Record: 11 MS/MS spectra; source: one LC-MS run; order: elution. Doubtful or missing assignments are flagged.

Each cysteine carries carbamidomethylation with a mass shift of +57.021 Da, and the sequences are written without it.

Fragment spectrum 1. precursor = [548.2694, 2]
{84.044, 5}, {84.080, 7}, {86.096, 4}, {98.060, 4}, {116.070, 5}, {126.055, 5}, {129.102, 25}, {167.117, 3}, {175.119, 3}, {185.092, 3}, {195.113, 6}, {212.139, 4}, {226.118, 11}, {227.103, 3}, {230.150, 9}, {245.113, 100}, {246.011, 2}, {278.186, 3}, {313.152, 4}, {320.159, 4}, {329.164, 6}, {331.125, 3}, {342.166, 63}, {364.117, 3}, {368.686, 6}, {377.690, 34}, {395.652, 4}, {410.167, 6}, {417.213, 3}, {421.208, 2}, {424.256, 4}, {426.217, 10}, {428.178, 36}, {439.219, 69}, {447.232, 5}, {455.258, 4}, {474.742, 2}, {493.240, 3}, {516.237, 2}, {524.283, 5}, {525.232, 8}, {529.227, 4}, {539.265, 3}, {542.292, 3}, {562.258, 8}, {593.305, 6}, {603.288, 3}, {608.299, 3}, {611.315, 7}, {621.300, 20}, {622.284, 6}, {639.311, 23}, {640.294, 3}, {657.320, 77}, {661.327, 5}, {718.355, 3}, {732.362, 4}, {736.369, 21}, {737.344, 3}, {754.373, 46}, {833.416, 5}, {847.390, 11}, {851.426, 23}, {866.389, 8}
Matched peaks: 84.044 immonium E-H2O; 84.080 immonium K-NH3; 167.117 internal PP-CO; 195.113 internal PP; 212.139 b(2)-H2O; 226.118 internal PQ; 227.103 y(2)-H2O; 230.150 b(2); 245.113 y(2); 313.152 internal PQS; 320.159 b(6)-H2O++; 329.164 b(6)++; 331.125 internal QSD; 342.166 y(3); 368.686 b(7)-H2O++; 377.690 b(7)++; 417.213 b(8)-H2O++; 421.208 y(4)-H2O; 426.217 b(8)++; 428.178 internal PQSD; 439.219 y(4); 455.258 b(4); 474.742 b(9)++; 524.283 b(5)-H2O; 525.232 internal PQSDP; 539.265 precursor-H2O++; 542.292 b(5); 622.284 internal PQSDPP; 639.311 b(6)-H2O; 640.294 b(6)-NH3; 657.320 b(6); 736.369 b(7)-H2O; 737.344 b(7)-NH3; 754.373 b(7); 833.416 b(8)-H2O; 851.426 b(8); 866.389 y(8)
Candidates:
1. KTPQSDPPPE [0.99]
PTMs: none | Mass error: -0.1 ppm | Cleavages seen: 7 of 9 | Termini: one end was not made by the enzyme | Order not shown by the fragments: K1-T2, P3-Q4

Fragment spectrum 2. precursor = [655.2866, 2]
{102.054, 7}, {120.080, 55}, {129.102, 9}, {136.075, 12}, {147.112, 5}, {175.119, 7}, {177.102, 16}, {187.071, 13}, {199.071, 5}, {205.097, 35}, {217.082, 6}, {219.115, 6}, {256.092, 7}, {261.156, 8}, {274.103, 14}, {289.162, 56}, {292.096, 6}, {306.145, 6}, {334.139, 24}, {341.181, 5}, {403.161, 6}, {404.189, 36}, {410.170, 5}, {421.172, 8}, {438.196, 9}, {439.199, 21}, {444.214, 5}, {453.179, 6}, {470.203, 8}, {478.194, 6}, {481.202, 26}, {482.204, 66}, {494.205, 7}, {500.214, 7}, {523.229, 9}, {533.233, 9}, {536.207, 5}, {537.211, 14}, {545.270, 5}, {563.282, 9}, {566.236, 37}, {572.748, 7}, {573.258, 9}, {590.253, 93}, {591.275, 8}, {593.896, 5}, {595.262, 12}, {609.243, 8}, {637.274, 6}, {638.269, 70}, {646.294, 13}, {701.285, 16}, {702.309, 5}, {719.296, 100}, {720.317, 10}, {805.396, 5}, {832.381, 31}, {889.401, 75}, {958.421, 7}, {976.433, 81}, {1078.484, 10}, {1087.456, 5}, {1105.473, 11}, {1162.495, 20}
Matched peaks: 102.054 immonium E; 120.080 immonium F; 175.119 y(1); 177.102 a(2); 187.071 internal GE; 199.071 internal ES-H2O; 205.097 b(2); 217.082 internal ES; 256.092 internal GES-H2O; 274.103 internal GES; 289.162 y(3); 306.145 a(3); 334.139 b(3); 403.161 b(4)-H2O; 404.189 y(4); 421.172 b(4); 478.194 b(5); 533.233 y(5); 563.282 a(6); 572.748 y(12)-H2O++; 590.253 y(6); 591.275 b(6); 701.285 y(7)-H2O; 702.309 b(7)-H2O; 719.296 y(7); 720.317 b(7); 832.381 y(8); 889.401 y(9); 958.421 y(10)-H2O; 976.433 y(10); 1087.456 y(11)-H2O; 1105.473 y(11); 1162.495 y(12)
Candidates:
1. FGESGLEGEN(deam)GGR [0.99]
PTMs: deamidation on N10 | Mass error: +0.3 ppm | Cleavages seen: 11 of 12 | Order not shown by the fragments: none

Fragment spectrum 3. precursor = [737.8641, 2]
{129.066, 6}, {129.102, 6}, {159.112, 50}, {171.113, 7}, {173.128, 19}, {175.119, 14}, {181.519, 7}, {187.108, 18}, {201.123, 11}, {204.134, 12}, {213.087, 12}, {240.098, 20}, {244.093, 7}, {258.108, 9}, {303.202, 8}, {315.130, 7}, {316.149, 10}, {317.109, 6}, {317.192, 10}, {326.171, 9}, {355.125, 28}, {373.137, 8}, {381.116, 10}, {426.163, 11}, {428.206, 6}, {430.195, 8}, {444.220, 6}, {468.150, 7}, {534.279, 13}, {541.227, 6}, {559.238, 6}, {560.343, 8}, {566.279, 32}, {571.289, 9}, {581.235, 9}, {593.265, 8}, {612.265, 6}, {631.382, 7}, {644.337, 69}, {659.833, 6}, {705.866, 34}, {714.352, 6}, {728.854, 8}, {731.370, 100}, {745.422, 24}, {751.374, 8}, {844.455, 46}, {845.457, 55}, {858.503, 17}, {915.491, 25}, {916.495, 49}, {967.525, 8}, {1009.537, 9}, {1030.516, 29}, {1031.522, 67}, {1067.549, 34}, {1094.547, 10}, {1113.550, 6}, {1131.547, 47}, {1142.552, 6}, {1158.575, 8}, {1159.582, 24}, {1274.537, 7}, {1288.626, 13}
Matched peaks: 159.112 a(2); 175.119 y(1); 187.108 b(2); 315.130 internal QDA; 316.149 b(3); 317.192 y(3); 355.125 internal EQD-H2O; 373.137 internal EQD; 541.227 b(5)-H2O; 559.238 b(5); 612.265 b(6)-H2O; 644.337 y(6); 728.854 precursor-NH3++; 731.370 y(7); 844.455 y(8); 845.457 y(8) M+1; 915.491 y(9); 916.495 y(9) M+1; 1030.516 y(10); 1031.522 y(10) M+1; 1158.575 y(11); 1159.582 y(11) M+1
Candidates:
1. SVEQDALSPTEAAR via the M+1 peak [0.99]
PTMs: none | Cleavages seen: 9 of 13 | Order not shown by the fragments: S1-V2, P9-E11

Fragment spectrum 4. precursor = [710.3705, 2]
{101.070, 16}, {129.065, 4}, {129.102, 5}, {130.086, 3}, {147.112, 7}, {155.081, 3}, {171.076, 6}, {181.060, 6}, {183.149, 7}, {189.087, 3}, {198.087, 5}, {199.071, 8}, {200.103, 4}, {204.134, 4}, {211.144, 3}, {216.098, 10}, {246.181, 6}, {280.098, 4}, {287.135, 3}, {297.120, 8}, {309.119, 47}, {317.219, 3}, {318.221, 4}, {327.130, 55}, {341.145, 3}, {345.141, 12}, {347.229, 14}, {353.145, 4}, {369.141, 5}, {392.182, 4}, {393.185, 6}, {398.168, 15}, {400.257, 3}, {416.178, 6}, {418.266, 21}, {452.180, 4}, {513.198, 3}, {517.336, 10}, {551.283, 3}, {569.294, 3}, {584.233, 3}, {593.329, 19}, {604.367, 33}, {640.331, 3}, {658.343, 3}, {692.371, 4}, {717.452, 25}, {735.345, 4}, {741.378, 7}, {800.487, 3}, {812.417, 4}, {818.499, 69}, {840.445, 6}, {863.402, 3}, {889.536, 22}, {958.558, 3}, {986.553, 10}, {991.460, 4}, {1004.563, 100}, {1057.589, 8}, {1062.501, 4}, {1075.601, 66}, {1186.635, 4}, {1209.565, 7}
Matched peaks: 101.070 immonium Q; 129.102 y(1)-H2O; 130.086 y(1)-NH3; 147.112 y(1); 189.087 a(2); 198.087 internal SQ-H2O; 199.071 b(2)-H2O; 200.103 internal QA; 216.098 internal SQ; 246.181 y(2); 287.135 internal SQA; 327.130 b(3)-H2O; 345.141 b(3); 347.229 y(3); 398.168 b(4)-H2O; 400.257 y(4)-H2O; 416.178 b(4); 418.266 y(4); 513.198 b(5)-H2O; 517.336 y(5); 584.233 b(6)-H2O; 593.329 y(12)-H2O++; 604.367 y(6); 717.452 y(7); 800.487 y(8)-H2O; 818.499 y(8); 889.536 y(9); 986.553 y(10)-H2O; 1004.563 y(10); 1057.589 y(11)-H2O; 1075.601 y(11); 1186.635 y(12)-NH3
Candidates:
1. ESQAN(deam)ATLSVATVK [0.99]
PTMs: deamidation on N5 | Mass error: +0.8 ppm | Cleavages seen: 11 of 13 | Order not shown by the fragments: E1-Q3

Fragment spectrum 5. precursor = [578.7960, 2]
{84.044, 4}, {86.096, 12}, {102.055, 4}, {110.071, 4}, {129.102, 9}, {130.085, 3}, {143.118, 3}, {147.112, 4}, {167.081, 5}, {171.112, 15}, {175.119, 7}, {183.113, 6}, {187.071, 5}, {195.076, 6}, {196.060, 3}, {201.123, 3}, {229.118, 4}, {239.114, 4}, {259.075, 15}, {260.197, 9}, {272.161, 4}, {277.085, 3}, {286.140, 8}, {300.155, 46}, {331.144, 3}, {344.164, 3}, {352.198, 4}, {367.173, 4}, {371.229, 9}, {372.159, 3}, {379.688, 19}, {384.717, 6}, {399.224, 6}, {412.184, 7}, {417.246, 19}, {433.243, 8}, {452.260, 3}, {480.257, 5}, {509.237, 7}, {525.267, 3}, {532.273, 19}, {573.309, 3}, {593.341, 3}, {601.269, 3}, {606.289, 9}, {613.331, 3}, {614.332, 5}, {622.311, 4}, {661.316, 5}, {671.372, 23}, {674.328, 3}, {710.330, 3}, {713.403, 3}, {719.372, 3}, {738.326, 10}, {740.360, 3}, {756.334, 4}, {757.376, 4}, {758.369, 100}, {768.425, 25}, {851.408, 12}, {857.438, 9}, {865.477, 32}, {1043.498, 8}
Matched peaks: 84.044 immonium E-H2O; 86.096 immonium L/I; 102.055 immonium E; 143.118 a(2); 171.112 b(2); 175.119 y(1); 187.071 internal GE; 201.123 internal EV-CO; 229.118 internal EV; 272.161 a(3); 286.140 internal GEV; 300.155 b(3); 371.229 a(4); 379.688 y(6)++; 399.224 b(4); 417.246 y(3); 532.273 y(4); 661.316 y(5); 758.369 y(6); 857.438 y(7); 1043.498 y(9)
Candidates:
1. LGEVPEN(deam)LER [0.98]
PTMs: deamidation on N7 | Mass error: +0.2 ppm | Cleavages seen: 8 of 9 | Order not shown by the fragments: L8-E9

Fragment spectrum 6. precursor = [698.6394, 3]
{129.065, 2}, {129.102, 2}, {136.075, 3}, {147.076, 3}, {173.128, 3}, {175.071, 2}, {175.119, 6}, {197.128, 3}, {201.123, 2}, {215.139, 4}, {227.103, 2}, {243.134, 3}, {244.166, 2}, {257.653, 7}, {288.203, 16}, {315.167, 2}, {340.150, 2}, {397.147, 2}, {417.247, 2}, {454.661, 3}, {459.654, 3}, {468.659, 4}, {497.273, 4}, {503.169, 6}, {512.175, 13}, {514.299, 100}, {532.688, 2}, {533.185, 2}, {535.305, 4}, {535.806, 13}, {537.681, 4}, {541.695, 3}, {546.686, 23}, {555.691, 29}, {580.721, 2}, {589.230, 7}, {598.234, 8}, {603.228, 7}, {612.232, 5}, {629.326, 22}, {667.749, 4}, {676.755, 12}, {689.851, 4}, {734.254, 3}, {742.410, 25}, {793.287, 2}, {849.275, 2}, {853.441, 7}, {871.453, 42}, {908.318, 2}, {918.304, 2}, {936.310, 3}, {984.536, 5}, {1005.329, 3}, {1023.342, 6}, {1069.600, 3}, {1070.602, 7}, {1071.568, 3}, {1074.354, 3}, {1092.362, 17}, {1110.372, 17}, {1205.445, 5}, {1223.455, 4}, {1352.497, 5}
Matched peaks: 147.076 a(2); 173.128 internal SI-CO; 175.071 b(2); 175.119 y(1); 201.123 internal SI; 215.139 internal IE-CO; 227.103 internal PE; 243.134 internal IE; 257.653 y(4)++; 288.203 y(2); 315.167 y(5)++; 397.147 b(7)++; 417.247 y(3); 454.661 b(8)++; 497.273 y(4)-NH3; 503.169 b(9)-H2O++; 512.175 b(9)++; 514.299 y(4); 546.686 b(10)-H2O++; 555.691 b(10)++; 603.228 b(11)-H2O++; 612.232 b(11)++; 629.326 y(5); 667.749 b(12)-H2O++; 676.755 b(12)++; 742.410 y(6); 793.287 b(7); 853.441 y(7)-H2O; 871.453 y(7); 908.318 b(8); 984.536 y(8); 1005.329 b(9)-H2O; 1023.342 b(9); 1071.568 y(9); 1092.362 b(10)-H2O; 1110.372 b(10); 1205.445 b(11)-H2O; 1223.455 b(11); 1352.497 b(12)
Candidates:
1. SSNHN(deam)HDDDSIEIDPELR [0.50]
2. SSN(deam)HNHDDDSIEIDPELR [0.45]
The fragments leave the site open.

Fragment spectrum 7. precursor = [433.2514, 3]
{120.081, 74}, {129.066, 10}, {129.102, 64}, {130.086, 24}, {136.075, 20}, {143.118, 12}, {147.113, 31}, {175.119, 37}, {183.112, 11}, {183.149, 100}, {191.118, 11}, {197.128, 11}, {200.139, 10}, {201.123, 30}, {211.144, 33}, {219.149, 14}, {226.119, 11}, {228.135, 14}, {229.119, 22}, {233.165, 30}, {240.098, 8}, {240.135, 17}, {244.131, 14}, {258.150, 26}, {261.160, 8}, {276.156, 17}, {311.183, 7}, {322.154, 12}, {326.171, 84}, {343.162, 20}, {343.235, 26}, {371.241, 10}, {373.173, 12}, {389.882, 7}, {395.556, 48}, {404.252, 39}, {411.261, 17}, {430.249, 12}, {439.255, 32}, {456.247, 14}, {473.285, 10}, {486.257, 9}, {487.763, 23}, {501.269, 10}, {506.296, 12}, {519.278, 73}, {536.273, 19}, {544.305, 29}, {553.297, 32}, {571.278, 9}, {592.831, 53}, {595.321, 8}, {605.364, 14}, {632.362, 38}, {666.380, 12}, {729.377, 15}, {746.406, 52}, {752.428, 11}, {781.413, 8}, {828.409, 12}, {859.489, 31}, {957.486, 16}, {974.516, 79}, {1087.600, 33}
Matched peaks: 129.102 y(1)-H2O; 130.086 y(1)-NH3; 147.113 y(1); 183.149 a(2); 200.139 internal LN-CO; 201.123 internal LD-CO; 211.144 b(2); 228.135 internal LN; 229.119 internal LD; 244.131 internal N(deam)K; 276.156 y(2); 326.171 internal PLD; 343.162 internal DLN; 373.173 internal N(deam)KE; 395.556 y(10)+++; 404.252 y(3); 411.261 a(4); 430.249 y(7)++; 439.255 b(4); 456.247 internal LDLN; 486.257 internal IN(deam)KE; 487.763 y(8)++; 501.269 y(4)-H2O; 519.278 y(4); 544.305 y(9)++; 553.297 internal PLDLN; 592.831 y(10)++; 632.362 y(5); 666.380 b(6); 729.377 y(6)-NH3; 746.406 y(6); 859.489 y(7); 957.486 y(8)-NH3; 974.516 y(8); 1087.600 y(9)
Candidates:
1. IPLDLNIN(deam)KEK [0.99]
PTMs: deamidation on N8 | Mass error: +2.7 ppm | Cleavages seen: 10 of 10 | Order not shown by the fragments: none

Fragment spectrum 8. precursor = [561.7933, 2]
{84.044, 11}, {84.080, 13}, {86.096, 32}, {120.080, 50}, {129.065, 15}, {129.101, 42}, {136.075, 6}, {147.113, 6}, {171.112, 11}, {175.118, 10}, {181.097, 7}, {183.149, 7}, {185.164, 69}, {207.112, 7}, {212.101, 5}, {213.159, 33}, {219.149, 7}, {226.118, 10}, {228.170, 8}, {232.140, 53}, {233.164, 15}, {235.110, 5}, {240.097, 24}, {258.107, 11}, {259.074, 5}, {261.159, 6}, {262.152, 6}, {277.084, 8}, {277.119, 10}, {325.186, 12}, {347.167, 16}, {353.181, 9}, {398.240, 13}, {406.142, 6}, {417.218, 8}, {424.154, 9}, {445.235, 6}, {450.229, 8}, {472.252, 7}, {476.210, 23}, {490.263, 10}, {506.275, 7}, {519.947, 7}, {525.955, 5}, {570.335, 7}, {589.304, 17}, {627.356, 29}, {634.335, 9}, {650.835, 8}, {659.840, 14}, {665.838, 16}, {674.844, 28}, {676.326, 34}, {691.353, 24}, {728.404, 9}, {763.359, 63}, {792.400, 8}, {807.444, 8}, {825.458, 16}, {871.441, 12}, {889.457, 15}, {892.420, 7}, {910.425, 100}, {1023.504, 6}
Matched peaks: 84.044 immonium E-H2O; 86.096 immonium L/I; 120.080 immonium F; 175.118 y(1); 185.164 a(2); 213.159 b(2); 232.140 y(2); 233.164 internal LF-CO; 261.159 internal LF; 347.167 y(3); 476.210 y(4); 676.326 y(6); 763.359 y(7); 892.420 y(8)-H2O; 910.425 y(8); 1023.504 y(9)
Candidates:
1. VLFSSIEN(deam)GR [0.99]
PTMs: deamidation on N8 | Mass error: +0.3 ppm | Cleavages seen: 8 of 9 | Order not shown by the fragments: S5-I6

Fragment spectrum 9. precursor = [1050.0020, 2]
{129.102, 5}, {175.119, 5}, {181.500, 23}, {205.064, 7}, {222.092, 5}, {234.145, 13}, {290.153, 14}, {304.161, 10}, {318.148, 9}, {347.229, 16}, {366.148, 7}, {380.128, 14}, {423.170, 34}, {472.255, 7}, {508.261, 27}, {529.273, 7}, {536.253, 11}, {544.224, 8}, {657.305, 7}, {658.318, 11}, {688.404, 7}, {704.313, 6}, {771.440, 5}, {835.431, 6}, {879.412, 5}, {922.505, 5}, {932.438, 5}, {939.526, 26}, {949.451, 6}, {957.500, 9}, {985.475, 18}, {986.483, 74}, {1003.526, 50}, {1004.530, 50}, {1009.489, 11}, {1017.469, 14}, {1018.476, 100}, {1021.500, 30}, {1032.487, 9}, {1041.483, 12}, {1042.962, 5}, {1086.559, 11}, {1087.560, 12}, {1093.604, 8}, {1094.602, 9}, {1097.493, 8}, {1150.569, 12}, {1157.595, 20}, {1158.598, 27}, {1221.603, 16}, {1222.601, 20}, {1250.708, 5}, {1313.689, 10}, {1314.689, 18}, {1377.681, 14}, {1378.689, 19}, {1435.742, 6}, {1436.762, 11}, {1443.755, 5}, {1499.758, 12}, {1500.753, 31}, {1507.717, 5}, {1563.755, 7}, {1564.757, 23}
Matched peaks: 129.102 y(1)-H2O; 234.145 y(2); 347.229 y(3); 366.148 b(3); 423.170 b(4); 472.255 b(5)-CH4SO; 508.261 a(5); 529.273 b(6)-CH4SO; 536.253 b(5); 658.318 b(7)-CH4SO; 688.404 y(6); 704.313 b(7)-H2O; 932.438 y(18)-NH3++; 949.451 b(10); 1041.483 precursor-NH3++; 1150.569 y(10); 1221.603 y(11); 1222.601 y(11) M+1; 1377.681 y(13); 1378.689 y(13) M+1; 1563.755 y(15)
Candidates:
1. AFM(ox)GIGEGVAMPAM(diox)NNILSK [0.20]
2. AFM(ox)GIGEGVAM(diox)PAMNNILSK [0.20]
The fragments leave the site open.

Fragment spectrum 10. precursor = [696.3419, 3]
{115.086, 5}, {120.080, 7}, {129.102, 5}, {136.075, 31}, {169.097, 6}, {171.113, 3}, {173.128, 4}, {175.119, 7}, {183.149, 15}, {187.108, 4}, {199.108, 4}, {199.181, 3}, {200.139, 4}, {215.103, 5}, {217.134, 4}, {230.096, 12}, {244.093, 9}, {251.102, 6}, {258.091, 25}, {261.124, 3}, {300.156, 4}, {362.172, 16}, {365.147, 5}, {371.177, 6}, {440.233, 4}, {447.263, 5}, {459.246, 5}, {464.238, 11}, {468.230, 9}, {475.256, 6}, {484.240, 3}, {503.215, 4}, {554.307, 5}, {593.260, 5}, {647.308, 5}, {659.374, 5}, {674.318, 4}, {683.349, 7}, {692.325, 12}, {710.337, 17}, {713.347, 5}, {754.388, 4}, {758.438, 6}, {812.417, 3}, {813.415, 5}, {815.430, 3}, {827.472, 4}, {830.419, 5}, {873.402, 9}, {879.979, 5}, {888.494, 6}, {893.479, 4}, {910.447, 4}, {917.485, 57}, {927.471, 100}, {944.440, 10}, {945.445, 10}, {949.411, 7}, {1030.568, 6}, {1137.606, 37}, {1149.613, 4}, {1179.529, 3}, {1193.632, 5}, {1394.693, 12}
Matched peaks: 120.080 immonium F; 136.075 immonium Y; 175.119 y(1); 187.108 a(2); 215.103 b(2); 230.096 internal PC-CO; 251.102 internal YS; 258.091 internal PC; 365.147 internal YSN; 371.177 internal LPC; 464.238 y(7)++; 468.230 internal LPCP; 503.215 internal PFEE; 554.307 y(4); 674.318 b(6)-H2O; 683.349 y(5); 692.325 b(6); 713.347 internal PIPFEE; 754.388 y(12)++; 830.419 y(6); 910.447 y(7)-NH3; 927.471 y(7); 949.411 b(8); 1137.606 y(9); 1394.693 y(11)
Candidates:
1. VDYSNLPCPIPFEELHR via the M+1 peak [0.99]
PTMs: only the fixed ones | Cleavages seen: 9 of 16 | Order not shown by the fragments: V1-D2, Y3-N5, P7-C8, P9-I10, E14-H16

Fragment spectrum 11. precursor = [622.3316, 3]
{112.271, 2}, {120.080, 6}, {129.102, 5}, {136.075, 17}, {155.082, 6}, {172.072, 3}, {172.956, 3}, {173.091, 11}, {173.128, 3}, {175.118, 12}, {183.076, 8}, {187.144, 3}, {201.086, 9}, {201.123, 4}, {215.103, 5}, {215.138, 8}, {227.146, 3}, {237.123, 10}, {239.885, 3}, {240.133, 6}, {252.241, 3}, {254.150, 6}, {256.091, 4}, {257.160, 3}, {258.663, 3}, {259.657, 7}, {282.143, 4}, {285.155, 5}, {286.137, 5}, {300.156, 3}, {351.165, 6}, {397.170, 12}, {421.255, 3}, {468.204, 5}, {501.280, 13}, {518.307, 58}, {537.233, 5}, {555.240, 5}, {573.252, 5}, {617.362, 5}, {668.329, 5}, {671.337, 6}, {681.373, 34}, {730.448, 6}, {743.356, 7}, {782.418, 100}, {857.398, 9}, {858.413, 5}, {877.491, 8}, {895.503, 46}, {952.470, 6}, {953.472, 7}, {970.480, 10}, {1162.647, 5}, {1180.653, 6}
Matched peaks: 120.080 immonium F; 136.075 immonium Y; 172.072 internal GN; 173.091 a(2); 173.128 internal SL-CO; 175.118 y(1); 183.076 b(2)-H2O; 187.144 internal LT-CO; 201.086 b(2); 201.123 internal SL; 215.103 internal VN(deam); 215.138 internal LT; 257.160 y(2)-NH3; 259.657 y(4)++; 282.143 b(3)-H2O; 285.155 internal LGN; 286.137 internal AVN(deam); 300.156 b(3); 397.170 b(4)-H2O; 421.255 y(3); 468.204 b(5)-H2O; 501.280 y(4)-NH3; 518.307 y(4); 555.240 b(6)-H2O; 573.252 b(6); 668.329 b(7)-H2O; 681.373 y(5); 743.356 b(8); 782.418 y(6); 857.398 b(9); 877.491 y(7)-H2O; 895.503 y(7); 952.470 b(10)-H2O; 970.480 b(10)
Candidates:
1. EAVN(deam)ASLGNLLTYPFVR [0.98]
PTMs: deamidation on N4 | Mass error: -0.0 ppm | Cleavages seen: 11 of 16 | Order not shown by the fragments: E1-A2, N4-S6, L7-G8, F15-V16

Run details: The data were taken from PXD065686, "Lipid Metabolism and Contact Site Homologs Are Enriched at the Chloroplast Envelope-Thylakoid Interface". This one is from Lathyrus oleraceus. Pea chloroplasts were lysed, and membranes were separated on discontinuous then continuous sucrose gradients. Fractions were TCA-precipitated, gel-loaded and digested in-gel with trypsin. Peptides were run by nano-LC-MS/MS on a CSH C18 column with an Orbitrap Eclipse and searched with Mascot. Conditions of this sample: material: chloroplast membrane fraction; extract: sucrose gradient membrane fraction, in-gel tryptic digest. The proteins underwent trypsin digestion. Mass spectrometer used: Orbitrap Eclipse.